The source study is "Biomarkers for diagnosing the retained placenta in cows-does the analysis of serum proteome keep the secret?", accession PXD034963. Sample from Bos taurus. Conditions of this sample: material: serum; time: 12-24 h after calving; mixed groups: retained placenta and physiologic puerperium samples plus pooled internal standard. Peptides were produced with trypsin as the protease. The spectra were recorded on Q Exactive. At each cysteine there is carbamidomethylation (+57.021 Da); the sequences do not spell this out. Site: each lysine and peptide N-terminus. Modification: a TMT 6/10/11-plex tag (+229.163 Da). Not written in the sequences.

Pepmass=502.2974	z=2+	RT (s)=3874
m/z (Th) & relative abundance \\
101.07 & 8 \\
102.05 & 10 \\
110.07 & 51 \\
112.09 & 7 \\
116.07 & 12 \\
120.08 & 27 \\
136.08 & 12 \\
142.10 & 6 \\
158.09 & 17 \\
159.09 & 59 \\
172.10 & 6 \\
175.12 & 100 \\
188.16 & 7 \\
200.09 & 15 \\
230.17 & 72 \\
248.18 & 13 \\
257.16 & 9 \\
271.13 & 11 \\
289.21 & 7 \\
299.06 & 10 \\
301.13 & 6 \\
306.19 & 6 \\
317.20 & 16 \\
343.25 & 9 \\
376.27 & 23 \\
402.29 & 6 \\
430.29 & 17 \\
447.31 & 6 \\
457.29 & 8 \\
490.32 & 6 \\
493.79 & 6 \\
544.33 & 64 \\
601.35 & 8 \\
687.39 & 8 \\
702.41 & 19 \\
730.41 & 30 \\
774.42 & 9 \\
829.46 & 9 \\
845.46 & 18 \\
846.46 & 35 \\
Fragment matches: 102.05 = imm(E) | 112.09 = imm(R-17) | 158.09 = y1-17 | 175.12 = y1 | 230.17 = intact tag | 257.16 = y2-17 | 430.29 = y3 | 493.79 = p-17(2+) | 544.33 = y5 | 730.41 = b5 | 829.46 = b6
Interpretation: ETGGRVR
Match confidence: 65%
Also possible: other (35%)